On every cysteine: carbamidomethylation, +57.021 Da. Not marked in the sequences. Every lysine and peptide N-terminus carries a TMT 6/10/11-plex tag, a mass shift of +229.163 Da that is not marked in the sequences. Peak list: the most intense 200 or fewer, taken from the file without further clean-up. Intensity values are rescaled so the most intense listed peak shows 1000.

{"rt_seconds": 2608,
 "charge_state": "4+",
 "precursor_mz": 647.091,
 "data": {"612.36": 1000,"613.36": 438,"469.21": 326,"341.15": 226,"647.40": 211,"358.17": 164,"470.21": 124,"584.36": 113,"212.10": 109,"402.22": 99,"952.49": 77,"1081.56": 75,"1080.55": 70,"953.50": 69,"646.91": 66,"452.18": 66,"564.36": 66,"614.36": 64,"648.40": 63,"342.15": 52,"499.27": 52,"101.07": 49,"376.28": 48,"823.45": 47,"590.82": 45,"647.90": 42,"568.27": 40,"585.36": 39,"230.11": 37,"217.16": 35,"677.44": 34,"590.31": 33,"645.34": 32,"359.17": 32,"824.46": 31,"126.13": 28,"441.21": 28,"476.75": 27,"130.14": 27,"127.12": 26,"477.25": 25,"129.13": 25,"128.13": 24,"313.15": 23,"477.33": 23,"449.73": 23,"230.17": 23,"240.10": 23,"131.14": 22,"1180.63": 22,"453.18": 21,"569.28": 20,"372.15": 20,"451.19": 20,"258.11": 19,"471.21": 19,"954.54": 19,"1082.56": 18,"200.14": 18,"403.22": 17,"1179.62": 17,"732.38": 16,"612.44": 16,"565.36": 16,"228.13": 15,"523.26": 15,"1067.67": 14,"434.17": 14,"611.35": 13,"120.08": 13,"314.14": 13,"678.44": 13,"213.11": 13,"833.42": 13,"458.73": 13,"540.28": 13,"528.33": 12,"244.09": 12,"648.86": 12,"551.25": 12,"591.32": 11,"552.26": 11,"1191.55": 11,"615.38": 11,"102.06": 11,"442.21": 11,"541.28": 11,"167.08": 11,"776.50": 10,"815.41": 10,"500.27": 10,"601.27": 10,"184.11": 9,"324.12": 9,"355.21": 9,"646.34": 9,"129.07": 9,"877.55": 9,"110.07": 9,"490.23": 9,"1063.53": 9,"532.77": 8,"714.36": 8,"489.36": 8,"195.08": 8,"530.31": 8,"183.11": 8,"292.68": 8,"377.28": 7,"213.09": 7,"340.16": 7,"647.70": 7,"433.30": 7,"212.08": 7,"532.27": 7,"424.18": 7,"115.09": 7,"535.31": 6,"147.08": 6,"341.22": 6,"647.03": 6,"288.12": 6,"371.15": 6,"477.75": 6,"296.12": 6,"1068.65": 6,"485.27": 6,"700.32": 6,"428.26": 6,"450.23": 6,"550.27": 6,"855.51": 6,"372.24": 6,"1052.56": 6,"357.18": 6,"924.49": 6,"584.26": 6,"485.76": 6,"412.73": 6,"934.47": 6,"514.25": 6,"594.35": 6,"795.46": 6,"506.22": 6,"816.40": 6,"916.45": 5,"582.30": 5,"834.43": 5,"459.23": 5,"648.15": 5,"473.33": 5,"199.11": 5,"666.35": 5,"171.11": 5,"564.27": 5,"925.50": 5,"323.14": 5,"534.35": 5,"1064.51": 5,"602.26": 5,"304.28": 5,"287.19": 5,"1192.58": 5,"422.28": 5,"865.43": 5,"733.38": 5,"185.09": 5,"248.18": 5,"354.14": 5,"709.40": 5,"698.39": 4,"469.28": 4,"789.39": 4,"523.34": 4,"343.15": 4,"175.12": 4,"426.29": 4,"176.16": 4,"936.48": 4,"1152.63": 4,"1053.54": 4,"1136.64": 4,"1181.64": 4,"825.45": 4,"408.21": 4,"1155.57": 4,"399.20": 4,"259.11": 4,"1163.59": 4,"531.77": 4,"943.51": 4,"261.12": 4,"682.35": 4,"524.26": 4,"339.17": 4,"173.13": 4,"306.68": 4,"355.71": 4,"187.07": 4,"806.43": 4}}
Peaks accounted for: y1 = 376.28; y2 = 477.33; y3 = 564.36; y4 = 677.44; y5 = 776.50; y6 = 877.55; b4 = 530.31; b5 = 645.34; b6 = 732.38; b7 = 833.42; b8 = 934.47; b6-H2O = 714.36; b7-H2O = 815.41; imm(E) = 102.06; imm(F) = 120.08; intact tag = 230.17; reporter = 126.13; reporter = 127.12; reporter = 128.13; reporter = 129.13; reporter = 130.14; reporter = 131.14; y1 13C = 377.28; y3 13C = 565.36; b5 13C = 646.34; y4 13C = 678.44; b6 13C = 733.38; b7-H2O 13C = 816.40; b7 13C = 834.43
Possible sequences:
1. AASADSTTEGAPTDGFTVLSTK - 90%
Mods: only the fixed ones
Bond coverage: 11 of 21
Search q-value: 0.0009
Species: Rattus norvegicus

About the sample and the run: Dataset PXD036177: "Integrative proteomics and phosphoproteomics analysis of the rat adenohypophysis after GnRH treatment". Taxonomy: Rattus norvegicus. Digested with trypsin. Data were collected with HCD fragmentation on Q Exactive HF.